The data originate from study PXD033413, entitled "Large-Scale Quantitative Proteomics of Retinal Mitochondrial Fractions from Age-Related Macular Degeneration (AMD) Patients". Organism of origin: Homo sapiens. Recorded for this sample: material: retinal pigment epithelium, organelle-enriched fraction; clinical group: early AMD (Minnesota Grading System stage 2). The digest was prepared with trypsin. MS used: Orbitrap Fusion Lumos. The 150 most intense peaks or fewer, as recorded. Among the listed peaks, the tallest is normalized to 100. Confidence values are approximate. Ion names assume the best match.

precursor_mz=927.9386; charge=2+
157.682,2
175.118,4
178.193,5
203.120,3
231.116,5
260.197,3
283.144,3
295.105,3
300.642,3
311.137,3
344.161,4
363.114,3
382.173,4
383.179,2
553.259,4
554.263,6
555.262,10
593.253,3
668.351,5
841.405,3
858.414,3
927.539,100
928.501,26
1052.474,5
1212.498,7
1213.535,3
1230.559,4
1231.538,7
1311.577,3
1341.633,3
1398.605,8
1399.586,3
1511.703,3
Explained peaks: 175.12 is y1 +R; 593.25 is y5; 1052.47 is y9; 1212.50 is y10 +C[Carbamidomethyl]; 1311.58 is y11 +V; 1398.61 is y12 +S; 1511.70 is y13 +L; 231.12 is b2 +MV; 203.12 is a2
Ranking:
1. MVILSVC[Carbamidomethyl]SQMLSESDR [0.99]
Mods: carbamidomethylation on C7
Precursor error: -3.2 ppm
Share of listed intensity explained: 16%
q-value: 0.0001
Protein: Regulator of MON1-CCZ1 complex (RMC1, Q96DM3)
Residues: 388-403
Organism: Homo sapiens
Precursor neutral mass: 1853.863 Da